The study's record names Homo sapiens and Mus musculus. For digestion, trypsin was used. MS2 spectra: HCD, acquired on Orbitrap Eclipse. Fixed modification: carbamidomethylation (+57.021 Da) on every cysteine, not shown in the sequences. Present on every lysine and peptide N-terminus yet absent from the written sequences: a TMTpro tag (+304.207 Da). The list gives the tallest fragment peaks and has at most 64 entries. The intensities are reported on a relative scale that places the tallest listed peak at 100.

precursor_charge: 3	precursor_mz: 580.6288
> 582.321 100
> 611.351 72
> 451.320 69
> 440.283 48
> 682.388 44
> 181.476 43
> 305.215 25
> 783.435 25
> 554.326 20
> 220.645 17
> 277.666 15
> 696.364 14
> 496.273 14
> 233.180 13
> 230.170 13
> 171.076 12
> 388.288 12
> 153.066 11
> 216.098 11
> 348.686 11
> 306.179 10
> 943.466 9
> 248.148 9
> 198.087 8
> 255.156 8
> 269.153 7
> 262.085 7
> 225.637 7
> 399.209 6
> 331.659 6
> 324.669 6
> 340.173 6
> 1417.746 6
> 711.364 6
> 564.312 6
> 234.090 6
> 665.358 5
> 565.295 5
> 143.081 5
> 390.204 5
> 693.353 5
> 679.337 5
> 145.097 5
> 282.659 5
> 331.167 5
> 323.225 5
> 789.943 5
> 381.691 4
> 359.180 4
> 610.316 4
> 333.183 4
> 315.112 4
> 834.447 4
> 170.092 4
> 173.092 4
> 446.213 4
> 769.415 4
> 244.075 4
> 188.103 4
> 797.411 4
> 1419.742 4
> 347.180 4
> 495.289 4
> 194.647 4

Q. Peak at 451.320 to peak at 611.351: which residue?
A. Gap 160.031: cysteine (C) with carbamidomethylation, residue mass 160.031.

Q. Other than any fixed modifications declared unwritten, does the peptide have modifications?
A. No modification to report.

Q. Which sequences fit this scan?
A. NYNTCTACK
Match confidence: secure, 99%

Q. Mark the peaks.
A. 451.320: y1 | 611.351: y2 | 306.179: y2 2+ | 682.388: y3 | 783.435: y4 | 943.466: y5 | 582.321: b2 | 696.364: b3 | 797.411: b4 | 665.358: y3-NH3 | 333.183: y3-NH3 2+ | 564.312: b2-H2O | 565.295: b2-NH3 | 679.337: b3-NH3 | 554.326: a2 | 769.415: a4 | 145.097: internal-TA-CO | 173.092: internal-TA | 188.103: internal-NT-CO | 198.087: internal-NT-H2O | 216.098: internal-NT | 234.090: internal-TC-CO | 244.075: internal-TC-H2O | 262.085: internal-TC | 305.215: cleaved tag